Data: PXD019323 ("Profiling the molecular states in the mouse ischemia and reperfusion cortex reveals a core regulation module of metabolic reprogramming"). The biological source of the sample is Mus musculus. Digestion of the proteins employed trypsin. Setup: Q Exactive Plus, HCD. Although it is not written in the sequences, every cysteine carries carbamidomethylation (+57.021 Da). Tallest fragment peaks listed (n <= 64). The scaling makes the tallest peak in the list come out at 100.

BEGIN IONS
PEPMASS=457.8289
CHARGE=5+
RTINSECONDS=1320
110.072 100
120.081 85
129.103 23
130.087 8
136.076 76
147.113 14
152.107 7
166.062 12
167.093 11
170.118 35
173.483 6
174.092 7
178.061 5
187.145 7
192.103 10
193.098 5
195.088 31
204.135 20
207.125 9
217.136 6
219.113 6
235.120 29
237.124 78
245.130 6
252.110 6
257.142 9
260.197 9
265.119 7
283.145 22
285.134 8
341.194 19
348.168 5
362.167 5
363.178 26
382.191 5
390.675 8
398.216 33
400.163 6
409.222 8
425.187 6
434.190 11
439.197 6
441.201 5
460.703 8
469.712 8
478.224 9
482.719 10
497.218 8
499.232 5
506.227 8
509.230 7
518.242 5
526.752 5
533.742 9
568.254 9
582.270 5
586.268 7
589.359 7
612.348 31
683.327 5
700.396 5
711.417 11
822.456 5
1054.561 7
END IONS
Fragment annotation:
| m/z | ion |
|---|---|
| 110.072 | immonium H |
| 120.081 | immonium F |
| 129.103 | y1-H2O |
| 130.087 | y1-NH3 |
| 136.076 | immonium Y |
| 147.113 | y1 |
| 167.093 | int. HG-CO |
| 195.088 | int. HG |
| 204.135 | y2 |
| 207.125 | int. PH-CO |
| 217.136 | int. FP-CO |
| 235.120 | int. PH |
| 237.124 | a2 |
| 245.130 | int. FP |
| 252.110 | int. GHG |
| 257.142 | int. HF-CO |
| 265.119 | b2 |
| 285.134 | int. HF |
| 341.194 | y3 |
| 382.191 | int. FPH |
| 398.216 | y4 |
| 400.163 | int. HFD |
| 409.222 | int. K(hib)GH |
| 439.197 | int. DVSH |
| 497.218 | int. PHFD |
| 499.232 | int. HFDV |
| 612.348 | y5 |
| 711.417 | y6 |
| 1054.561 | y10 |
Ranking:
1) TYFPHFDVSHGSAQVK(hib)GHGK: 0.40
2) another sequence or form: 0.60